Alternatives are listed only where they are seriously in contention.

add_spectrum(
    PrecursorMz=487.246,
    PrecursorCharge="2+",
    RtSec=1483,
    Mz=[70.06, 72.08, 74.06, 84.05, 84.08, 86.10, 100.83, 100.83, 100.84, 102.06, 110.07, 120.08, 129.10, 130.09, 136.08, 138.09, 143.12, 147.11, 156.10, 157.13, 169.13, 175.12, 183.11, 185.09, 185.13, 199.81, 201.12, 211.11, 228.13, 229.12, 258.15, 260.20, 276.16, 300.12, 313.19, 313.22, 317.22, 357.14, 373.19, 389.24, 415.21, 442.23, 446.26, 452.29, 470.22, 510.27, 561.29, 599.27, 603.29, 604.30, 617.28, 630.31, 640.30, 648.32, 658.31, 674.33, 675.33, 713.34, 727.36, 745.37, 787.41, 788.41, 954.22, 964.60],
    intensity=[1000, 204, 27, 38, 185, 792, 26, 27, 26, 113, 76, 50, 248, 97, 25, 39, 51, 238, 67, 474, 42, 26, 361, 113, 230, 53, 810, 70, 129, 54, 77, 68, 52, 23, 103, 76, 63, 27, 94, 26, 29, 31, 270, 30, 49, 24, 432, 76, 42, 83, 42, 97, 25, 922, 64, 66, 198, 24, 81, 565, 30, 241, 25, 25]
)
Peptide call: EVPSN[Deamidated]GLEK (confident)
Modifications: deamidation on N5
Formula: C41H68N10O17
Theoretical neutral mass: 972.4764 Da
Matched intensity: 69%
Cleavages seen: 7 of 8
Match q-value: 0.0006
Marked peaks:
mz,ion
70.06,imm. P
72.08,imm. V
84.05,imm. E-18
84.08,imm. K-17
86.10,imm. L/I
102.06,a1
129.10,y1-18
130.09,y1-17
147.11,y1
185.09,internal PS
201.12,a2
211.11,b2-18
229.12,b2
258.15,y2-18
276.16,y2
300.12,internal PSN[Deamidated]
357.14,internal PSN[Deamidated]G
373.19,y7(2+)
389.24,y3
446.26,y4
470.22,internal PSN[Deamidated]GL
561.29,y5
599.27,internal PSN[Deamidated]GLE
630.31,y6-18
648.32,y6
727.36,y7-18
745.37,y7

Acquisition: The sample was obtained from Schistosoma mansoni. Conditions of this sample: material: esophageal fragment; time: adult, 45 days after mouse infection. Peptides were produced with trypsin as the protease.